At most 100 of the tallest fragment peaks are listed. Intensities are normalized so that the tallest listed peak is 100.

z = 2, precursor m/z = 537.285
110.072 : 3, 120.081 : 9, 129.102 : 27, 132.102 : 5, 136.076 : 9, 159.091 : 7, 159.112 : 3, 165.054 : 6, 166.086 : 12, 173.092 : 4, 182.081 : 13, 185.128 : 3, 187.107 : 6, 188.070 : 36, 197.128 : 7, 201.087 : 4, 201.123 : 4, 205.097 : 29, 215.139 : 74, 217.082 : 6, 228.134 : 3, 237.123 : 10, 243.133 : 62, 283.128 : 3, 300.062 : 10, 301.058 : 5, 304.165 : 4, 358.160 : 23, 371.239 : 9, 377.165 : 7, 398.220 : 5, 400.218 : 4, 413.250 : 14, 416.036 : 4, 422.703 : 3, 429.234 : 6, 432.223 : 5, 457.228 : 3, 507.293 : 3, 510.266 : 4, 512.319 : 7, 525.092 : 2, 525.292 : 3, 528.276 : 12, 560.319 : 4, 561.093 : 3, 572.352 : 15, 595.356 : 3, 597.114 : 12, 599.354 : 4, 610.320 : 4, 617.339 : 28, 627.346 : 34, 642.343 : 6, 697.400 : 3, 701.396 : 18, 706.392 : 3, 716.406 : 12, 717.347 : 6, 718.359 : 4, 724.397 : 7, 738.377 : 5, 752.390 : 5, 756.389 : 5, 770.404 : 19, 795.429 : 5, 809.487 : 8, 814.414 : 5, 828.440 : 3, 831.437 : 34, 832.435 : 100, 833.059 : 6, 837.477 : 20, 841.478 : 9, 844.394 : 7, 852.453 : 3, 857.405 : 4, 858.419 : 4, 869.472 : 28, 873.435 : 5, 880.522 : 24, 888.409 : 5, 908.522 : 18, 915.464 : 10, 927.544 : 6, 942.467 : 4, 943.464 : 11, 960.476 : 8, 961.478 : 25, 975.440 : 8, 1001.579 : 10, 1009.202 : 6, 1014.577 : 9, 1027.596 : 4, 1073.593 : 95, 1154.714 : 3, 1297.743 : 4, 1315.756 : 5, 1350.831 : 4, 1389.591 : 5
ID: LEDVGKQVW, 99%
Modified residues: none; Chemical formula: C49H76N12O15; From protein: Methyltransferase-like protein 22 (METTL22, Q9BUU2); Taxon: Homo sapiens; Order not shown by the fragments: none
Marked peaks: [(205.10, "y1 +W"), (304.17, "y2 +V"), (432.22, "y3 +Q"), (560.32, "y4 +K"), (617.34, "y5 +G"), (716.41, "y6 +V"), (831.44, "y7 +D"), (960.48, "y8 +E"), (243.13, "b2 +LE"), (358.16, "b3 +D"), (457.23, "b4 +V"), (642.34, "b6 +GK"), (770.40, "b7 +Q"), (869.47, "b8 +V"), (814.41, "y7-NH3"), (942.47, "y8-H2O"), (752.39, "b7-H2O"), (215.14, "a2"), (429.23, "a4"), (841.48, "a8"), (528.28, "precursor-H2O 2+"), (400.22, "DVGK internal"), (413.25, "VGKQ internal"), (159.09, "immonium W")]

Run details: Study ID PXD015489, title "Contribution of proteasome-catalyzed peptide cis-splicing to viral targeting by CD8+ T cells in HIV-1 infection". Organism: Homo sapiens. Cells lysed, HLA-I complexes immunoprecipitated with W6/32, peptides acid-eluted, RP-HPLC fractionated (odd/even pools without beta2-microglobulin), label-free LC-MS/MS on Orbitrap Fusion Lumos with de novo sequencing. Sample conditions: strain: C8166; material: T cell line cells; treatment: uninfected; extract: HLA class I-bound peptides (W6/32 immunoprecipitation). These peptides were analyzed without prior protease digestion. Instrument: Orbitrap Fusion Lumos.